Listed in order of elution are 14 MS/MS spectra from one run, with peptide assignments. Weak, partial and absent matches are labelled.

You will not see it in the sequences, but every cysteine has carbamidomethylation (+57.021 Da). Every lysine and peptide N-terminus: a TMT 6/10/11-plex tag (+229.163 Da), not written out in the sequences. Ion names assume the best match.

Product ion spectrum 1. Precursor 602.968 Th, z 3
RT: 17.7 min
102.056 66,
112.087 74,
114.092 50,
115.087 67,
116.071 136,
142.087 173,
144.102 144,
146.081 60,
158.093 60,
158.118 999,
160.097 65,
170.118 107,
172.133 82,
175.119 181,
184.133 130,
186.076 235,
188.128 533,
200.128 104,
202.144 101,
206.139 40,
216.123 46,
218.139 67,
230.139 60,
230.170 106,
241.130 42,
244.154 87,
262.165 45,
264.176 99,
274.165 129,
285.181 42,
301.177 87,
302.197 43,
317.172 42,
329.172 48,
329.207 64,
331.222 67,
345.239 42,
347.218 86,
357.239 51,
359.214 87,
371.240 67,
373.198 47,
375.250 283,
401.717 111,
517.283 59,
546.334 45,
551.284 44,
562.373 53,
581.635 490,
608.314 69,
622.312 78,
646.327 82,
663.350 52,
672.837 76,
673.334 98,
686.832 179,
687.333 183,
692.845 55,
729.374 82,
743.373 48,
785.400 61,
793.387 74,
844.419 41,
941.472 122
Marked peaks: immonium E at 102.056; immonium R-NH3 at 112.087; y1-NH3 at 158.093; y1 at 175.119; cleaved tag at 230.170; a1 at 331.222; b1 at 359.214; y3-CH4SO at 371.240; b5^2 at 401.717; b3 at 517.283; parent-CH4SO^3 at 581.635; b9^2 at 622.312; b4 at 646.327; b10^2 at 686.832; b10^2 13C at 687.333; b11^2 at 743.373; b5-NH3 at 785.400; y7-CH4SO at 844.419; y8-CH4SO at 941.472
Ranked matches:
1. ETGERPSNE(me)EIM(ox)R [very low]
2. ETGERPSNEE(me)IM(ox)R [very low]
The peaks do not settle the modification site.

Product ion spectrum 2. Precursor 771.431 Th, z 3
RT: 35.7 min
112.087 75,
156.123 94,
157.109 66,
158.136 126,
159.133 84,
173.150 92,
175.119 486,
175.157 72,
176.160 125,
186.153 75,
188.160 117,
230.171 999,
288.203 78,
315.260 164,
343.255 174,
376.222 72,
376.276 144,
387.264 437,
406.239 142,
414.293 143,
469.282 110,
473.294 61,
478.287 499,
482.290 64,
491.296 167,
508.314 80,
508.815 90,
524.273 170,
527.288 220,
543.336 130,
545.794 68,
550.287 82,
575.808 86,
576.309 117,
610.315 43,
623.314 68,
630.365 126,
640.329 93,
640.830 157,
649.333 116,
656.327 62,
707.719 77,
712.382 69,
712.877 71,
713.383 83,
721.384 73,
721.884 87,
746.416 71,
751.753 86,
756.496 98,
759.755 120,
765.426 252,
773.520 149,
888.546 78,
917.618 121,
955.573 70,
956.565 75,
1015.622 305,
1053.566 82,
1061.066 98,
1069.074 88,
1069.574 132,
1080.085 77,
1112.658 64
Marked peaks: immonium R-NH3 at 112.087; y1-H2O at 157.109; y1 at 175.119; cleaved tag at 230.171; a1 at 315.260; b1 at 343.255; y4^2 at 387.264; b2 at 414.293; b5^2 at 508.314; b5^2 13C at 508.815; b3 at 543.336; y7-H2O^2 at 575.808; y7-H2O^2 13C at 576.309; y8-H2O^2 at 640.329; y8-NH3^2 at 640.830; y8^2 at 649.333; b7^2 at 656.327; b8^2 at 712.877; b8^2 13C at 713.383; y4-NH3 at 756.496; parent-H2O^3 at 765.426; y4 at 773.520; y5 at 888.546; b5 at 1015.622; b12-NH3^2 at 1061.066
Ranked matches:
1. IAEKDEEIDQLKR + a calcium ion in place of two protons (+37.947 Da) (site open) [high]

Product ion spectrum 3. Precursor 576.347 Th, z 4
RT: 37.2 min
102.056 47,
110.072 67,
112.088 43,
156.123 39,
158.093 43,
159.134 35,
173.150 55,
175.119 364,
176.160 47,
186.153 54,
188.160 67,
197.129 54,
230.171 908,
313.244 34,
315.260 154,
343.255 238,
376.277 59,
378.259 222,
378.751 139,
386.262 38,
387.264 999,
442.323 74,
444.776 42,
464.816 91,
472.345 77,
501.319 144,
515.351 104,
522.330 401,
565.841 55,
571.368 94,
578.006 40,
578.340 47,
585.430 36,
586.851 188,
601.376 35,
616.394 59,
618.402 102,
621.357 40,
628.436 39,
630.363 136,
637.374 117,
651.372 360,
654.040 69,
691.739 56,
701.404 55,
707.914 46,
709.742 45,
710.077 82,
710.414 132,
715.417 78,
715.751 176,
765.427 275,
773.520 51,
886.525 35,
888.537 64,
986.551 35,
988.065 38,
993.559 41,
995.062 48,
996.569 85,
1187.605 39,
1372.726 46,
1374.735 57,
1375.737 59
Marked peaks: none made
Ranked matches: no peptide assigned

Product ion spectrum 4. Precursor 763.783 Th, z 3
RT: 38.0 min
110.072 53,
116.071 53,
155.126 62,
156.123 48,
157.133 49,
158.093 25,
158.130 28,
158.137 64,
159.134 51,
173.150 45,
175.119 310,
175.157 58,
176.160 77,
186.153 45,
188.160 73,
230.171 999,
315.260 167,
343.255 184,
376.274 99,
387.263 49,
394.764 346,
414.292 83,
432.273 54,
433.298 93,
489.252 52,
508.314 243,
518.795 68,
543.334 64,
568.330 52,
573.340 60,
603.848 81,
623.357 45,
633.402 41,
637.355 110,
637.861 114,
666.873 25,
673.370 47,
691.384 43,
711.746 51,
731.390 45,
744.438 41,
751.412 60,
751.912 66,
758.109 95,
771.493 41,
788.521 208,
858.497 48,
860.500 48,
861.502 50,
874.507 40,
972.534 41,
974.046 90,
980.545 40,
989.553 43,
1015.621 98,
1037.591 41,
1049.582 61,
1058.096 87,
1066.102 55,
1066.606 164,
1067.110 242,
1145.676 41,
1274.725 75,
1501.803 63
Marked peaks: y1-NH3 at 158.093; y1 at 175.119; cleaved tag at 230.171; a1 at 315.260; b1 at 343.255; b2 at 414.292; b5^2 at 508.314; b3 at 543.334; y7^2 at 573.340; b7^2 at 637.355; y8^2 at 637.861; int(AEKD) at 673.370; parent-NH3^3 at 758.109; y12^2 at 974.046; b5 at 1015.621; y7 at 1145.676; y8 at 1274.725
Ranked matches:
1. IAEKDEEIEQ(deam)LKR [high]
Mods: deamidation on Q10 | Monoisotopic mass: 2288.3196 Da | Explained intensity: 46%

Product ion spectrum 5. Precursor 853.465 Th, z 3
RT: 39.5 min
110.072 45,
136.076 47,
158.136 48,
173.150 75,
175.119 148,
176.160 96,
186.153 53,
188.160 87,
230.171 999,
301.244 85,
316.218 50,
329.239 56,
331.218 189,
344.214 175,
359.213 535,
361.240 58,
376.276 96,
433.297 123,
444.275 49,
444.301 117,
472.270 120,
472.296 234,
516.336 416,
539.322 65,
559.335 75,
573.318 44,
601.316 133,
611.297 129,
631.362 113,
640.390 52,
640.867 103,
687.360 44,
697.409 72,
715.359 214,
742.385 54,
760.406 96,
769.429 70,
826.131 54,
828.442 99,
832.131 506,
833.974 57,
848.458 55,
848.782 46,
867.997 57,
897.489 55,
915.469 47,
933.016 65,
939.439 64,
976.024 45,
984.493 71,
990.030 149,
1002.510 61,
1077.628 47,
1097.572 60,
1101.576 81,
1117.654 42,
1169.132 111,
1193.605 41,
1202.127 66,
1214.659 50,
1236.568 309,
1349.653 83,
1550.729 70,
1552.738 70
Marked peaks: immonium Y at 136.076; cleaved tag at 230.171; a1 at 316.218; b1 at 344.214; y1 at 376.276; y2 at 433.297; a2 at 444.275; b2 at 472.270; y3-CH4SO at 516.336; a3 at 573.318; b3 at 601.316; y4-CH4SO at 631.362; a4 at 687.360; b4 at 715.359; y5-CH4SO at 760.406; b5 at 828.442; parent-CH4SO^3 at 832.131; b11^2 at 867.997; b6 at 915.469; b7-H2O at 984.493; b13^2 at 990.030; b7 at 1002.510; b8 at 1101.576; b9 at 1214.659
Ranked matches:
1. NQENISSVLYKEN(deam)M(ox)GK [high]
Mods: deamidation on N13 and oxidation on M14 | Monoisotopic mass: 2557.3666 Da | Explained intensity: 50%

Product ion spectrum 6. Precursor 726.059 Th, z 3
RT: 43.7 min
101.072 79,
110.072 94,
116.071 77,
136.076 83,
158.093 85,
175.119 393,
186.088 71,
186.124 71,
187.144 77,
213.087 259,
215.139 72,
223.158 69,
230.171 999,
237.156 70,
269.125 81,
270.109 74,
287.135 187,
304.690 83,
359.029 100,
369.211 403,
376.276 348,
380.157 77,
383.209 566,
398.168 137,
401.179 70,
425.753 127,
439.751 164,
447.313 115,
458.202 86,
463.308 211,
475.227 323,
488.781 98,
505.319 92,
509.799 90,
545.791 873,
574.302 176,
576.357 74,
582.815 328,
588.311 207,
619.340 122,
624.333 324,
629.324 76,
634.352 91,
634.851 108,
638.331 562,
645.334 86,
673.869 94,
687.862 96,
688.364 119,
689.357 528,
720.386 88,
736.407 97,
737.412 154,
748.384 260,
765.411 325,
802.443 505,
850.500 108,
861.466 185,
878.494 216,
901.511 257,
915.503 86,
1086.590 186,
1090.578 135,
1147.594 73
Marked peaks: immonium Q at 101.072; immonium Y at 136.076; y1-NH3 at 158.093; y1 at 175.119; int(GQ) at 186.088; int(IT-CO) at 187.144; int(PD) at 213.087; int(IT) at 215.139; cleaved tag at 230.171; b2^2 at 237.156; int(PDG) at 270.109; y2-NH3 at 287.135; b4^2 at 383.209; int(PDGQ) at 398.168; y3-NH3 at 401.179; b5^2 at 439.751; y4-NH3 at 458.202; y4 at 475.227; b7^2 at 545.791; b8^2 at 574.302; y5 at 588.311; b3-NH3 at 619.340; b9-H2O^2 at 629.324; b9^2 at 638.331; b10^2 at 687.862; b10^2 13C at 688.364; y6 at 689.357; parent-NH3^3 at 720.386; a4 at 737.412; b4-NH3 at 748.384; b4 at 765.411; y7 at 802.443; a5 at 850.500; b5-NH3 at 861.466; b5 at 878.494; y8 at 901.511; y10 at 1086.590; b7 at 1090.578; b8 at 1147.594
Ranked matches:
1. RSYELPDGQVITIGNER [very high]
Mods: only the fixed ones | Monoisotopic mass: 2175.1487 Da | Explained intensity: 73%

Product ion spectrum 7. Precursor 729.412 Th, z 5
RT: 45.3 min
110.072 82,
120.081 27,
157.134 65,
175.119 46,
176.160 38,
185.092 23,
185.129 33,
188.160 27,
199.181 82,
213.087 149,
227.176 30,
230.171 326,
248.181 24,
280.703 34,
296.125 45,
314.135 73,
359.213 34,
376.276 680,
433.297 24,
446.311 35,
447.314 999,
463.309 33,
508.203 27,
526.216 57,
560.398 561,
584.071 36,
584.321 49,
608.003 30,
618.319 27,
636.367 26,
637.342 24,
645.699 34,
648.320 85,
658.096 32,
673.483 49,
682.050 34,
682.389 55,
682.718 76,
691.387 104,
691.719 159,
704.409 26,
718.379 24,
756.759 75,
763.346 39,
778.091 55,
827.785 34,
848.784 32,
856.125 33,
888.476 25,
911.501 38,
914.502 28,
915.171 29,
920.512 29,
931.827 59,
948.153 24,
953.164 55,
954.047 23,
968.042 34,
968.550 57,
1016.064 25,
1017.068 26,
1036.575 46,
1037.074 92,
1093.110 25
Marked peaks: immonium H at 110.072; int(LA-CO) at 157.134; int(PD-CO) at 185.092; int(LA) at 185.129; int(II-CO) at 199.181; int(PD) at 213.087; int(II) at 227.176; cleaved tag at 230.171; y3^2 at 280.703; int(PDT-H2O) at 296.125; int(PDT) at 314.135; b1 at 359.213; y1 at 376.276; y2 at 447.314; int(PDTPD) at 526.216; y3 at 560.398; b9^3 at 608.003; b6^2 at 618.319; b10^3 at 645.699; b3 at 648.320; y4 at 673.483; b11^3 at 691.387; b11^3 13C at 691.719; b4 at 763.346; b13^3 at 778.091; b15^3 at 848.784; b9^2 at 911.501; b18^3 at 953.164; b10^2 at 968.042; b10^2 13C at 968.550; y16-H2O^2 at 1017.068; b11^2 at 1036.575; b11^2 13C at 1037.074; b12^2 at 1093.110
Ranked matches:
1. EAW(diox)DKDKTQIHIM(ox)PDTPDIILAK [moderate]
2. EAW(diox)DKDKTQIHIMPDTP(ox)DIILAK [very low]
3. EAW(diox)DKDKTQIHIMP(ox)DTPDIILAK [very low]
The peaks do not settle the modification site.

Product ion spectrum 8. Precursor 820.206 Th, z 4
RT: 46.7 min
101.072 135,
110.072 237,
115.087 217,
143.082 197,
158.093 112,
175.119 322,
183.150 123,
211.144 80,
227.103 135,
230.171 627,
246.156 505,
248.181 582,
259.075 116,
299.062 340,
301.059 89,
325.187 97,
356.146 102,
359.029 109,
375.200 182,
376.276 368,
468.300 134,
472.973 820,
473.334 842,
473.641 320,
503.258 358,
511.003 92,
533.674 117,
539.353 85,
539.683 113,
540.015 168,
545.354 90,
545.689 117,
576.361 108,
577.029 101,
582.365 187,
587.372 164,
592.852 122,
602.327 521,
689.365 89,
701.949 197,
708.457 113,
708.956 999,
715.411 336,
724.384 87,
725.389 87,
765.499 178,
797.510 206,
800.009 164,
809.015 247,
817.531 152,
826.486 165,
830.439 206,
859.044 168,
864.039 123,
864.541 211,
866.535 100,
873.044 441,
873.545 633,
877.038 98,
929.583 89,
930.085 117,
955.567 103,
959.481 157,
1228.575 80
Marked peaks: immonium Q at 101.072; y1-NH3 at 158.093; y1 at 175.119; cleaved tag at 230.171; y2 at 246.156; y3 at 375.200; b6^3 at 472.973; y4 at 503.258; b8^3 at 539.683; b8^3 13C at 540.015; b9^3 at 582.365; y5 at 602.327; b6^2 at 708.956; y6 at 715.411; b7^2 at 765.499; b8-H2O^2 at 800.009; b8^2 at 809.015; y7 at 830.439; b9-H2O^2 at 864.039; b9-H2O^2 13C at 864.541; b9^2 at 873.044; b9^2 13C at 873.545; b10^2 at 929.583; b10^2 13C at 930.085; y8 at 959.481; y11-CH4SO at 1228.575
Ranked matches:
1. KKLE(me)TDISQIQGEM(ox)EDIVQEAR [moderate]
2. KKLETD(me)ISQIQGEM(ox)EDIVQEAR [very low]
The peaks do not settle the modification site.

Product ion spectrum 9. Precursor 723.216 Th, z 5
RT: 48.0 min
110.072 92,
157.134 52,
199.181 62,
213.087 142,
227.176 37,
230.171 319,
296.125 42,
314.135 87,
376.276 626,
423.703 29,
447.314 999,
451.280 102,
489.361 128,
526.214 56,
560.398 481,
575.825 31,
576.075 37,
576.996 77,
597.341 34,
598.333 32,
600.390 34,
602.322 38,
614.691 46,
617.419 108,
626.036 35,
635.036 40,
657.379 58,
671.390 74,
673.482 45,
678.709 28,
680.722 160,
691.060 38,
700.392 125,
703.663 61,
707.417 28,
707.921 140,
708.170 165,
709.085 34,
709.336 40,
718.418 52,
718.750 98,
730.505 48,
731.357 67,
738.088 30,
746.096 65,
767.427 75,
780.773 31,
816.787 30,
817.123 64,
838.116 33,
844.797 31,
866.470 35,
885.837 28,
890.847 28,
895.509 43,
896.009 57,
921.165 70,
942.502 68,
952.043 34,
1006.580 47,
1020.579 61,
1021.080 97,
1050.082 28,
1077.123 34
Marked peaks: immonium H at 110.072; int(II-CO) at 199.181; int(PD) at 213.087; int(II) at 227.176; cleaved tag at 230.171; int(PDT-H2O) at 296.125; int(PDT) at 314.135; y1 at 376.276; y2 at 447.314; int(PDTPD) at 526.214; y3 at 560.398; b9^3 at 597.341; b6^2 at 602.322; b10^3 at 635.036; y4 at 673.482; b11^3 at 680.722; b12^3 at 718.418; b12^3 13C at 718.750; b4 at 731.357; b13^3 at 767.427; b15^3 at 838.116; b9^2 at 895.509; b9^2 13C at 896.009; b18^3 at 942.502; b10^2 at 952.043; b11^2 at 1020.579; b11^2 13C at 1021.080; b12^2 at 1077.123
Ranked matches:
1. EAWDKDKTQIHIM(ox)PDTPDIILAK as its M+1 isotope [moderate]
2. EAWDKDKTQIHIMPDTP(ox)DIILAK as its M+1 isotope [very low]
3. EAWDKDKTQIHIMP(ox)DTPDIILAK as its M+1 isotope [very low]
The peaks do not settle the modification site.

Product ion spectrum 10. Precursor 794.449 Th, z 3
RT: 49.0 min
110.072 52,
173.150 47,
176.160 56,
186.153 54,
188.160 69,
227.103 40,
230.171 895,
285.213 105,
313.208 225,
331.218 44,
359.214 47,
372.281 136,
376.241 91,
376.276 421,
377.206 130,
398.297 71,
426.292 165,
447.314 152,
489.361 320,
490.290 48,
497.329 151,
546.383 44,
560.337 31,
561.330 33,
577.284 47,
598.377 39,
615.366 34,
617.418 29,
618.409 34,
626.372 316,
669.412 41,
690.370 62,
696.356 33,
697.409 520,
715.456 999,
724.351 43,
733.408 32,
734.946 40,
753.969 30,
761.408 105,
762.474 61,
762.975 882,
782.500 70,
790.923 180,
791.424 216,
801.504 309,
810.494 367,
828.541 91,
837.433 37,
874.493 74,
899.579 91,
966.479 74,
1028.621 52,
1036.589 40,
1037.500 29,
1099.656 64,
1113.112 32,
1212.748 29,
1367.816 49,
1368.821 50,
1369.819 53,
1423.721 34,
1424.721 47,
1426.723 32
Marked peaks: cleaved tag at 230.171; a1 at 331.218; b1 at 359.214; y1 at 376.276; y2 at 447.314; y3 at 546.383; b2 at 577.284; y4 at 617.418; a3 at 696.356; b3 at 724.351; b8^2 at 733.408; b9^2 at 790.923; b9^2 13C at 791.424; y6 at 801.504; b4 at 837.433; b5 at 966.479
Ranked matches:
1. EW(diox)FLEAAKDPSAVAK [high]
Mods: dioxidation on W2 | Monoisotopic mass: 2380.3247 Da | Explained intensity: 30%

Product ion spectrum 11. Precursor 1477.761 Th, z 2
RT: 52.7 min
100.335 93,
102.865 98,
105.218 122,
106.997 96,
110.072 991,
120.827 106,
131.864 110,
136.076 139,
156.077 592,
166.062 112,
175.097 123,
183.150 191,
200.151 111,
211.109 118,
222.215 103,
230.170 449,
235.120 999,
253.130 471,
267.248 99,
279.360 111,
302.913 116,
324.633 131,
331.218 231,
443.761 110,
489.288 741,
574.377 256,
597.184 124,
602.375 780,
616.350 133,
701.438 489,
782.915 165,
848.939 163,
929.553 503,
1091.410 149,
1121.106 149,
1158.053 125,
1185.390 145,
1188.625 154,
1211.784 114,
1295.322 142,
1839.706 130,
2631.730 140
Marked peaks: immonium H at 110.072; immonium Y at 136.076; y1 at 156.077; cleaved tag at 230.170; y2-H2O at 235.120; y2 at 253.130; b1 at 331.218; b3 at 489.288; a4 at 574.377; b4 at 602.375; b5 at 701.438; b14-H2O^2 at 782.915; b15^2 at 848.939; b7 at 929.553; b10 at 1188.625
Ranked matches:
1. TTGIVLDSGDGVTHNVPIYEGYALPH [high]
Mods: only the fixed ones | Monoisotopic mass: 2953.5024 Da | Explained intensity: 68%

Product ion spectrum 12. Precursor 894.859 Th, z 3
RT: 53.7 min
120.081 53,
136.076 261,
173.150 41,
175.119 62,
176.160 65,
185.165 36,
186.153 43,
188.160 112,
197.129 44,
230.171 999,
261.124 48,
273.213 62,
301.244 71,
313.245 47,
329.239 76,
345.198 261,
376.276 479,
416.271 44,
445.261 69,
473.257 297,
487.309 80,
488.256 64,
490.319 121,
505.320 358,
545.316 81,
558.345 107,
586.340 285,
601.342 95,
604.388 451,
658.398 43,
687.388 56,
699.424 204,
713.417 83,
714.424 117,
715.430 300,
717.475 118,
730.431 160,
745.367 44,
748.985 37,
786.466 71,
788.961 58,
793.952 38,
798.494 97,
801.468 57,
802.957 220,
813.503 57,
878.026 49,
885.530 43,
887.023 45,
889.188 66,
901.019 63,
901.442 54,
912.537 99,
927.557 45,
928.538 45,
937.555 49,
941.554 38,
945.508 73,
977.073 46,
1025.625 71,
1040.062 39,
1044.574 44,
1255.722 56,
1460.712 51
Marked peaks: none made
Ranked matches: unassigned

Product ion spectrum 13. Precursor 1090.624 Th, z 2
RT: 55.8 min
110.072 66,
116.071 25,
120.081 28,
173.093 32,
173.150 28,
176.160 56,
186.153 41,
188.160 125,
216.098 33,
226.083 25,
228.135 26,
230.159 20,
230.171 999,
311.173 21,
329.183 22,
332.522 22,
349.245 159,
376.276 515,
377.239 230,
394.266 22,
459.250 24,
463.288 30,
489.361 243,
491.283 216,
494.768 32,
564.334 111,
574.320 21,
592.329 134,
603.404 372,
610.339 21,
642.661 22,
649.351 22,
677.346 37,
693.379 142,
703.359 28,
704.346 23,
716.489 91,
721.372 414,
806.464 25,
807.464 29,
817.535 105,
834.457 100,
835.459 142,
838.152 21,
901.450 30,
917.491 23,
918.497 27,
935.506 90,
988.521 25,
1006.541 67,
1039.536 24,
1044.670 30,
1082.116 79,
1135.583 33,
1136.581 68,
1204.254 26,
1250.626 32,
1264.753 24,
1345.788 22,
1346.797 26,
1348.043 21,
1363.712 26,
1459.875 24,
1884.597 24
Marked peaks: immonium F at 120.081; int(TA) at 173.093; int(NT) at 216.098; int(NL) at 228.135; cleaved tag at 230.171; int(NLT-H2O) at 311.173; int(NLT) at 329.183; a1 at 349.245; y1 at 376.276; b1 at 377.239; a2 at 463.288; y2 at 489.361; b2 at 491.283; a3 at 564.334; b3-H2O at 574.320; b3 at 592.329; y3 at 603.404; a4 at 693.379; b4-H2O at 703.359; b4-NH3 at 704.346; y4 at 716.489; b4 at 721.372; a5 at 806.464; a5 13C at 807.464; y5 at 817.535; b5 at 834.457; b5 13C at 835.459; b6-H2O at 917.491; b6-H2O 13C at 918.497; b6 at 935.506; b7 at 1006.541; y7 at 1044.670; b8 at 1135.583; b8 13C at 1136.581; y10 at 1345.788; y10 13C at 1346.797
Ranked matches:
1. FNTEITAENLTINLK as its M+1 isotope [moderate]
2. FNTEITAEN(deam)LTINLK [very low]
The extra dalton could be deamidation or an isotope peak.

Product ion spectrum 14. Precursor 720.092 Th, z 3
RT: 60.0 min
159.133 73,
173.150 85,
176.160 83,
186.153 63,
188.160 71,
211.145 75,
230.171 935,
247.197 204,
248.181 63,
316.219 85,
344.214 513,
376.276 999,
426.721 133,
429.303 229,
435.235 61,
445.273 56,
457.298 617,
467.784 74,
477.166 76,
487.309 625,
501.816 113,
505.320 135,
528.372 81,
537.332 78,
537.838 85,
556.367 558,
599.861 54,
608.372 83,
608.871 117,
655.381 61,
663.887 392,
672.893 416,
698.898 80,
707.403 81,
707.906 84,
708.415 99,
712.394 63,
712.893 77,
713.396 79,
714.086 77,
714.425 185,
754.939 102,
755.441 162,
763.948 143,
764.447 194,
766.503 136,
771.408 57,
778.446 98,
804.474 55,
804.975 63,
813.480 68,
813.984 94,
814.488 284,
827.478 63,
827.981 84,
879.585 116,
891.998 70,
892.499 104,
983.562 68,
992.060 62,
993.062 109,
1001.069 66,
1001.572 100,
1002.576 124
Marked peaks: int(PL) at 211.145; cleaved tag at 230.171; a1 at 316.219; b1 at 344.214; y1 at 376.276; a2 at 429.303; b2 at 457.298; y2-H2O at 487.309; y2 at 505.320; a3 at 528.372; b3 at 556.367; parent-H2O^3 at 714.086; parent-H2O^3 13C at 714.425; b5 at 766.503; y5-NH3 at 814.488; b6 at 879.585
Ranked matches:
1. NLVPLLLAPENLVEK, carrying a calcium ion in place of two protons (+37.947 Da) at an undetermined site [high]

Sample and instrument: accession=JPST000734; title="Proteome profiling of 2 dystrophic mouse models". The sample material stems from Mus musculus. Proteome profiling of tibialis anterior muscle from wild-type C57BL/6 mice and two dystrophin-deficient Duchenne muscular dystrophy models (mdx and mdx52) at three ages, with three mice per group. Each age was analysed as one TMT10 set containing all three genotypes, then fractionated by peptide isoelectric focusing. Enzyme used for proteolysis: trypsin. Fragment spectra were generated by HCD and measured on Q Exactive.